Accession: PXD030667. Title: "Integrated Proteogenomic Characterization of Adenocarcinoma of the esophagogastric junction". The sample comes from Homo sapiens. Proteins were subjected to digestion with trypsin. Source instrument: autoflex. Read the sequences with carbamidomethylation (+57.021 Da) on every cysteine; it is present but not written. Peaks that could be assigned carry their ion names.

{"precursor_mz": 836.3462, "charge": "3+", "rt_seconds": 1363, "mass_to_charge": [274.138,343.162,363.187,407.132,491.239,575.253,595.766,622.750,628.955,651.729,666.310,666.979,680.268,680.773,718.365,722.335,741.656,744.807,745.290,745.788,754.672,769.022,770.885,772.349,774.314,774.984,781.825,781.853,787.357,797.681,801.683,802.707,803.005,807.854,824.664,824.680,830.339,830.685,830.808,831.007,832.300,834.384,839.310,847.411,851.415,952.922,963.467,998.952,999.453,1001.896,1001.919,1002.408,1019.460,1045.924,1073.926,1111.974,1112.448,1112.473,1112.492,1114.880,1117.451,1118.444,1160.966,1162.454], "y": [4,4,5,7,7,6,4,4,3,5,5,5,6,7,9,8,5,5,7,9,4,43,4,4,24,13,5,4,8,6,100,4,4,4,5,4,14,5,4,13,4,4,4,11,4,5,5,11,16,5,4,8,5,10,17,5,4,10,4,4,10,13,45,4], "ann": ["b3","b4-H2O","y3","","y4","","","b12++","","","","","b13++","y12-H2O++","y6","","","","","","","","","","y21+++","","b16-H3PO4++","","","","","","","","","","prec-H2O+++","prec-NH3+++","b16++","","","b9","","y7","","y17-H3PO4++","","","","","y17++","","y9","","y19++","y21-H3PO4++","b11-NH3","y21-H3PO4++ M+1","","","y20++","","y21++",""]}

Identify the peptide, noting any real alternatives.
SVSSGSSEIKS(+79.97)DDEGDENLQDTK (0.85); SVSSGSS(+79.97)EIKSDDEGDENLQDTK (0.10)
Positional isomers that this scan does not fully resolve.